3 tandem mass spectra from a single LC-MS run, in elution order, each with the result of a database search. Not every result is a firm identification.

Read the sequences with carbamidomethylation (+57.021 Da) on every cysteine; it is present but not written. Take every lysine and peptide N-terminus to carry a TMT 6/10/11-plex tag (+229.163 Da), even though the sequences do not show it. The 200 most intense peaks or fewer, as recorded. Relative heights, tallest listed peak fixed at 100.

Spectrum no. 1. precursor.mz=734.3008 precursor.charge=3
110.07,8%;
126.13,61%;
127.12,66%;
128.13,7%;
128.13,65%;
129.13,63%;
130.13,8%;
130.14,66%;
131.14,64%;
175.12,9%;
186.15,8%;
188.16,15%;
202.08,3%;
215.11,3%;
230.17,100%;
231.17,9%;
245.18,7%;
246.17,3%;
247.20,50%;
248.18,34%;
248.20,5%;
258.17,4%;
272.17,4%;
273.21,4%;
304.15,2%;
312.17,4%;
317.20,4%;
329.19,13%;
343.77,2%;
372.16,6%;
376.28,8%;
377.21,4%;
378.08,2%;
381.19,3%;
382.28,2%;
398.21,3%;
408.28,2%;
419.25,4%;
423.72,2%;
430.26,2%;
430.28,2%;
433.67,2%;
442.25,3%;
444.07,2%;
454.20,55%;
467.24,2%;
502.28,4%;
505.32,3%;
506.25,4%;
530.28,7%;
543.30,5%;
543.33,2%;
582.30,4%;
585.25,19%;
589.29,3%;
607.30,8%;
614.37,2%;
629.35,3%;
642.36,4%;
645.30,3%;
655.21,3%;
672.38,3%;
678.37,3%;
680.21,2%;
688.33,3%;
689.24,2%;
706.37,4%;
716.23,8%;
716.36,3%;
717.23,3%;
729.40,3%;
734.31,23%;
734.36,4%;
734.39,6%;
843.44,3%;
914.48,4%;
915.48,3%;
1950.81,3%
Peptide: M[Oxidation]ETVSNASSS[Phospho]SNPSS[Phospho]PGR picked at isotope +1
ID confidence: 0.15
Alternatives: M[Oxidation]ETVSNASS[Phospho]SSNPSS[Phospho]PGR picked at isotope +1 (0.15); M[Oxidation]ETVSNASSSS[Phospho]NPSS[Phospho]PGR picked at isotope +1 (0.15); M[Oxidation]ETVSNAS[Phospho]SSSNPSS[Phospho]PGR picked at isotope +1 (0.15)
These differ only in where the modification sits.
Neutral mass: 2199.881 Da (M+1 peak)
Fragment assignments (best match): 126.13 is tag reporter, 127.12 is tag reporter, 128.13 is tag reporter, 128.13 is tag reporter, 129.13 is tag reporter, 130.13 is tag reporter, 130.14 is tag reporter, 131.14 is tag reporter, 175.12 is y1, 215.11 is y2-NH3, 230.17 is tag ion, 231.17 is tag ion isotope, 312.17 is y3-NH3, 329.19 is y3, 377.21 is b1, 398.21 is y4-H3PO4, 442.25 is b2-CH4SO, 506.25 is b2, 543.30 is b3-CH4SO, 582.30 is y6-H3PO4, 589.29 is b3-H2O, 607.30 is b3, 642.36 is b4-CH4SO, 678.37 is a4, 706.37 is b4, 729.40 is b5-CH4SO, 843.44 is b6-CH4SO, 914.48 is b7-CH4SO, 915.48 is b7-CH4SO isotope

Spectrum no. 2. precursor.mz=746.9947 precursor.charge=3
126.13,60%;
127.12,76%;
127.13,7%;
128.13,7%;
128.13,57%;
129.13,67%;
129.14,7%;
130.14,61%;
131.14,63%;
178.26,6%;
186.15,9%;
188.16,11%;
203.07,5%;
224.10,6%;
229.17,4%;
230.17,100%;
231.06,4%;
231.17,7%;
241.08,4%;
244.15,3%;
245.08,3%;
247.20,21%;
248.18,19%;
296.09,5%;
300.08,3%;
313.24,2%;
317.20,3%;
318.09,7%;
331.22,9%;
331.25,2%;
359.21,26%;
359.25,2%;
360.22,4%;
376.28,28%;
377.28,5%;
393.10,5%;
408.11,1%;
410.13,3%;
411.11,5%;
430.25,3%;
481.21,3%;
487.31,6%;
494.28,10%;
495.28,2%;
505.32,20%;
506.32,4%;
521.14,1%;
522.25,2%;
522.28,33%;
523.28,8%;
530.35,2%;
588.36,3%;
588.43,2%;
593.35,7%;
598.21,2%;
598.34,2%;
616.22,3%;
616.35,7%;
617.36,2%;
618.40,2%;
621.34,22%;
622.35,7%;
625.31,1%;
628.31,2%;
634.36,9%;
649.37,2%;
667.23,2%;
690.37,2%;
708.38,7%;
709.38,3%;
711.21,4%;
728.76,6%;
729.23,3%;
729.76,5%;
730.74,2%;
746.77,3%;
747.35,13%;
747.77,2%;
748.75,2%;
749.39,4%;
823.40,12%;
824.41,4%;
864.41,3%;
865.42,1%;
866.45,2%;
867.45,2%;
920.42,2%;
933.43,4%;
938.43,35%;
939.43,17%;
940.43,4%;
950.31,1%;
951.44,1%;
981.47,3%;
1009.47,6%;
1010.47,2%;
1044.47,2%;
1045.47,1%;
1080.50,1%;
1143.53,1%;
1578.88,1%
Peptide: EYVS[Phospho]N[Deamidated]DAAQSDDEEK
ID confidence: 0.75
Alternatives: EYVSNDAAQS[Phospho]DDEEK picked at isotope +1 (0.10)
Protein: WD repeat-containing protein 44 (WDR44, Q5JSH3) | Position in protein: 394-408 | Neutral mass: 2237.962 Da
Fragment assignments (best match): 126.13 is tag reporter, 127.12 is tag reporter, 127.13 is tag reporter, 128.13 is tag reporter, 128.13 is tag reporter, 129.13 is tag reporter, 129.14 is tag reporter, 130.14 is tag reporter, 131.14 is tag reporter, 230.17 is tag ion, 231.17 is tag ion isotope, 300.08 is int(SDD-H2O), 318.09 is int(SDD), 331.22 is a1, 359.21 is b1, 359.25 is y1-NH3, 360.22 is b1 isotope, 376.28 is y1, 377.28 is y1 isotope, 487.31 is y2-H2O, 494.28 is a2, 495.28 is a2 isotope, 505.32 is y2, 506.32 is y2 isotope, 522.28 is b2, 523.28 is b2 isotope, 593.35 is a3, 616.35 is y3-H2O, 617.36 is y3-H2O isotope, 621.34 is b3, 622.35 is b3 isotope, 634.36 is y3, 690.37 is b4-H3PO4, 749.39 is y4, 864.41 is y5, 865.42 is y5 isotope, 920.42 is b6-H3PO4, 933.43 is y6-H2O, 951.44 is y6

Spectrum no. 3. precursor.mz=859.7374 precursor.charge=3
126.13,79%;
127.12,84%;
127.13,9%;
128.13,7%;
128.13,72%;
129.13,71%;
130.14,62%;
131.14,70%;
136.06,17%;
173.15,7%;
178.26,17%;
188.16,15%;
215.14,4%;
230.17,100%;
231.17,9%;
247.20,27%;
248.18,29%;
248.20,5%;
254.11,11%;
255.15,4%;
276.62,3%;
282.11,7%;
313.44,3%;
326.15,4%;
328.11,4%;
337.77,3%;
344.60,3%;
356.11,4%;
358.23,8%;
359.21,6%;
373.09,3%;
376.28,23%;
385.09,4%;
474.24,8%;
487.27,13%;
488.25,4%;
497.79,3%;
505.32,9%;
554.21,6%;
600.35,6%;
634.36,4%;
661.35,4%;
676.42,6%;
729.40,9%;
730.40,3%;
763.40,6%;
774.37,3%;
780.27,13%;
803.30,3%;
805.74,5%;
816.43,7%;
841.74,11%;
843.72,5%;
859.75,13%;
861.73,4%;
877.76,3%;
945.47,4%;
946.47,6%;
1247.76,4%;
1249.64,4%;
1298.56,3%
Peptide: QEIESET[Phospho]TSEEQIQ[Deamidated]EEK picked at isotope +1
ID confidence: 0.80
Neutral mass: 2576.190 Da (M+1 peak)
Fragment assignments: 126.13 is tag reporter, 127.12 is tag reporter, 127.13 is tag reporter, 128.13 is tag reporter, 128.13 is tag reporter, 129.13 is tag reporter, 130.14 is tag reporter, 131.14 is tag reporter, 230.17 is tag ion, 231.17 is tag ion isotope, 358.23 is b1, 376.28 is y1, 487.27 is b2, 505.32 is y2, 600.35 is b3, 634.36 is y3, 729.40 is b4, 730.40 is b4 isotope, 763.40 is y4, 816.43 is b5, 945.47 is b6, 946.47 is b6 isotope

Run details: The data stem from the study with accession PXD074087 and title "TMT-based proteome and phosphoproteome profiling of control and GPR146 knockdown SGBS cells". The biological material was derived from Homo sapiens. Sample conditions: strain: SGBS; material: preadipocyte cells; extract: TiO2-enriched phosphopeptides; multiplexed conditions: control and GPR146 knockdown, 3 replicates each. The peptides come from proteins digested with trypsin. The fragmentation method was HCD, and the measurements were made on Orbitrap Fusion Lumos.